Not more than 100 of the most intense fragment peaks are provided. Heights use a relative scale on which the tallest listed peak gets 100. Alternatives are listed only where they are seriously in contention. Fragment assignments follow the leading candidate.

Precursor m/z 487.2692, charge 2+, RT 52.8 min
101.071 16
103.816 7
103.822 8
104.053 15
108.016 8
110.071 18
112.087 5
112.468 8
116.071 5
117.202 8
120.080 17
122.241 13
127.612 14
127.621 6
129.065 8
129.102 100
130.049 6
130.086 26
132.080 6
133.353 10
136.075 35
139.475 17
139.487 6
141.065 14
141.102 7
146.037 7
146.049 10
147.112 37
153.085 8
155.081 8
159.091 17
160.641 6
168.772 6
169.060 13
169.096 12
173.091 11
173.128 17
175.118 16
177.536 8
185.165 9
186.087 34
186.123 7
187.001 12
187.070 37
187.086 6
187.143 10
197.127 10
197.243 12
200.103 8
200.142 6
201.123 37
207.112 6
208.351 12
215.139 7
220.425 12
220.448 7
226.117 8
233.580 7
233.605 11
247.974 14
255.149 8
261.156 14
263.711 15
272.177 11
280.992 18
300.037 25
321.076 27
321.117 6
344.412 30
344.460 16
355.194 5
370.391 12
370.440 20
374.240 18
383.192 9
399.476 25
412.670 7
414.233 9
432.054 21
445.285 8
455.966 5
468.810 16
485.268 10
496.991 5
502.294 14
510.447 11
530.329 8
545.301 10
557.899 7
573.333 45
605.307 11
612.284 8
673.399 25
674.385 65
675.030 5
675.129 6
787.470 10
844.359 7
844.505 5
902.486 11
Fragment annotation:
147.112: y(1) +K
261.156: y(2) +N
374.240: y(3) +I
502.294: y(4) +Q
573.333: y(5) +A
674.385: y(6) +T
787.470: y(7) +L
902.486: y(8) +N(deam)
187.070: b(2) +AN(deam)
129.102: y(1)-H2O
130.086: y(1)-NH3
485.268: y(4)-NH3
169.060: b(2)-H2O
383.192: b(4)-H2O
414.233: internal-LTAQ
101.071: Q immonium
Sequence: AN(deam)LTAQINK
Est. probability: 98%
PTMs: deamidation on N2 | Elemental formula: C41H72N12O15 | Monoisotopic mass: 972.5240 Da | Share of listed intensity explained: 31% | Neutral mass: 972.524 Da

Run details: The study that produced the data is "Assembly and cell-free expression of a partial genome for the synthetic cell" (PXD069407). Experimental condition: material: cell-free expression reaction (PURE system); time: 16 h at 37 °C; extract: tryptic digest. The proteins underwent trypsin digestion. Source instrument: Q Exactive.